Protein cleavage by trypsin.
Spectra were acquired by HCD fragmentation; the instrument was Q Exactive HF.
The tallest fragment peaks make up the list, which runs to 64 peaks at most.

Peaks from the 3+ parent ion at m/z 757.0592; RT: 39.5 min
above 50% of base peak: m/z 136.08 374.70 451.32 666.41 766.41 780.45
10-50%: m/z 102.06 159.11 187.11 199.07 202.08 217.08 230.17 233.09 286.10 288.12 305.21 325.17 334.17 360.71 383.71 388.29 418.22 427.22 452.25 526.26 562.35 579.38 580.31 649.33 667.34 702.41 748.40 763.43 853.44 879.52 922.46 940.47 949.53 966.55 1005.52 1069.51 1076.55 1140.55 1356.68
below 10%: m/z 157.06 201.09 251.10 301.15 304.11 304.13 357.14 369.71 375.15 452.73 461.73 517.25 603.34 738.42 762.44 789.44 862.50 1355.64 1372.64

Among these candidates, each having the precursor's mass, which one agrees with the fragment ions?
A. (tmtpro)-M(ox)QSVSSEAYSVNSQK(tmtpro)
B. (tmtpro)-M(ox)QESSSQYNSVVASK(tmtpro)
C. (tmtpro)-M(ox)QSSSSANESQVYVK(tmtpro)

Candidate A. The matched b and y ions number 14 for A, 3 for B and 4 for C.

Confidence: firm, 99%
Fragment annotation: 102.06 is imm. E, 136.08 is imm. Y, 159.11 is internal-SV-CO, 187.11 is internal-SV, 199.07 is internal-SE-H2O, 201.09 is internal-EA, 202.08 is internal-NS, 217.08 is internal-SE, 233.09 is internal-YS-H2O, 251.10 is internal-YS, 286.10 is internal-SSE-H2O, 288.12 is internal-SEA, 301.15 is internal-SVN, 304.11 is internal-SSE, 305.21 is tag ion, 375.15 is internal-SSEA, 451.32 is y1, 452.25 is b1, 562.35 is y2-NH3, 579.38 is y2, 580.31 is b2, 603.34 is b3-CH4SO, 649.33 is b3-H2O, 666.41 is y3, 667.34 is b3, 702.41 is b4-CH4SO, 738.42 is a4, 748.40 is b4-H2O, 762.44 is y4-H2O, 763.43 is y4-NH3, 766.41 is b4, 780.45 is y4, 789.44 is b5-CH4SO, 853.44 is b5, 862.50 is y5-NH3, 879.52 is y5, 922.46 is b6-H2O, 940.47 is b6, 949.53 is y6-NH3, 966.55 is y6, 1005.52 is b7-CH4SO, 1069.51 is b7, 1076.55 is b8-CH4SO, 1140.55 is b8, 1372.64 is b10-H2O